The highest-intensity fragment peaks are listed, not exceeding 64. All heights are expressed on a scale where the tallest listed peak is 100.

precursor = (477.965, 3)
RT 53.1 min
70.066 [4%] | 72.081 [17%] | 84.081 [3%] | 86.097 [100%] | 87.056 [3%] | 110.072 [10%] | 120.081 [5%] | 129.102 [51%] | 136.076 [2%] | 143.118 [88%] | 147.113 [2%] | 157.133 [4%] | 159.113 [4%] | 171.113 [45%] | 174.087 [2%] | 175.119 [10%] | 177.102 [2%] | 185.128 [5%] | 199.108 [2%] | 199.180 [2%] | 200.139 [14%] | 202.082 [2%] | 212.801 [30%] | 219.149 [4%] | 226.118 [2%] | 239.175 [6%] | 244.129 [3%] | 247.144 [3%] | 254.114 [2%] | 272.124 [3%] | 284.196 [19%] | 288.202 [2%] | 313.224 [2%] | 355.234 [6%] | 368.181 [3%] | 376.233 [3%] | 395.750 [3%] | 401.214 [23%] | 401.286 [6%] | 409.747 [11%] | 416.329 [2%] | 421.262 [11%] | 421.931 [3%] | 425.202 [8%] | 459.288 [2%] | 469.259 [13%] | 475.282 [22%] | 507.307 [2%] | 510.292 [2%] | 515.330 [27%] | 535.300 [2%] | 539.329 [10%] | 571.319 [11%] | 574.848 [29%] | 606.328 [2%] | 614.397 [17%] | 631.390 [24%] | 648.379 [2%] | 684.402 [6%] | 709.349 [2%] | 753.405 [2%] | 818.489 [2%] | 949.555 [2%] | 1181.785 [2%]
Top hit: GLLAKPTHVNIIR
Match confidence: 0.99
Modifications: none
Formula: C65H114N20O16
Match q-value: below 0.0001
Precursor neutral mass: 1430.873 Da
Residues whose order the peaks leave open: G1-L2, P6-T7
Ions assigned:
70.07  immonium P
72.08  immonium V
84.08  immonium K-NH3
86.10  immonium L/I
87.06  immonium N
110.07  immonium H
143.12  a2
157.13  internal LA-CO
171.11  b2
175.12  y1
185.13  internal LA
199.11  internal PT
200.14  internal AK
284.20  b3
288.20  y2
313.22  internal LAK
355.23  b4
376.23  y6²⁺
401.29  y3
409.75  b8²⁺
421.26  y11³⁺
475.28  y8²⁺
515.33  y4
539.33  y9²⁺
574.85  y10²⁺
614.40  y5
631.39  y11²⁺
818.49  b8
949.56  y8

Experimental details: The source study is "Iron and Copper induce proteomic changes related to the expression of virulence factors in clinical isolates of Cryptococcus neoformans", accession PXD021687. Taxon: Cryptococcus neoformans VNI. Conditions of this sample: strain: clinical isolate 2807 (VNI); material: cytoplasmic protein extract of yeast cells; medium: minimal medium. Proteins were proteolysed with trypsin. Acquisition instrument: Q Exactive HF.